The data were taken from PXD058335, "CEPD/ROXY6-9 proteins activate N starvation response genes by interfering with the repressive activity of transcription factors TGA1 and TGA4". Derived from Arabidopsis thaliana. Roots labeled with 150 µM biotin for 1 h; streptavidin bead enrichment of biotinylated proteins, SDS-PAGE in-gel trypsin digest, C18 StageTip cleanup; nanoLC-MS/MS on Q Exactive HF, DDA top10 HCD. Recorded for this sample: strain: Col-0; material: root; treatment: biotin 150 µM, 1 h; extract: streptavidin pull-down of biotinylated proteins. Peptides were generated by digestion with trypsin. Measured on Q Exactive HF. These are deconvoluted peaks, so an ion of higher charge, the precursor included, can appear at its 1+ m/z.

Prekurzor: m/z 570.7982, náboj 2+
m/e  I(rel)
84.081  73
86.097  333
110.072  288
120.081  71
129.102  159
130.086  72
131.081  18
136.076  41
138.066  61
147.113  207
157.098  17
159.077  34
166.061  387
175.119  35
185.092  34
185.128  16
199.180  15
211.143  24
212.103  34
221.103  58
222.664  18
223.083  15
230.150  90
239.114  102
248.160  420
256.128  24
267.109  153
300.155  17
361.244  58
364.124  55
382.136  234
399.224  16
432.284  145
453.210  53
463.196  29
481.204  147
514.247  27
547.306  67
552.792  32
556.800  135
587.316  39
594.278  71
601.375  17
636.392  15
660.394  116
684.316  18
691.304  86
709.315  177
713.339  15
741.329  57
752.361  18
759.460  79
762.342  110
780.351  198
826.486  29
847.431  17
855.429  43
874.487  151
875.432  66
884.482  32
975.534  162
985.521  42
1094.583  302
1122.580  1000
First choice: [+27.9949]-HTDVLDAITK
Est. probability: 85%
Monoisotopic mass: 1139.5823 Da
Precursor error: -0.4 ppm
Explained intensity: 65%
Bond coverage: 9 of 9
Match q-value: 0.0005
Order not shown by the fragments: none
Peak identities:
248.16  y2+
166.06  b1+
86.10  imm. L/I
110.07  imm. H
382.14  b3+
147.11  y1+
780.35  b7+
709.32  b6+
975.53  y9+
129.10  y1-H2O+
267.11  b2+
874.49  y8+
481.20  b4+
432.28  y4+
660.39  y6+
762.34  b7-H2O+
239.11  a2+
230.15  y2-H2O+
691.30  b6-H2O+
759.46  y7+
84.08  imm. K-NH3
130.09  y1-NH3+
547.31  y5+
875.43  b8-H2O+
138.07  a1+
361.24  y3+
364.12  b3-H2O+
453.21  a4+
463.20  b4-H2O+
752.36  a7+
300.16  int. LDA
185.13  int. AI
399.22  int. VLDA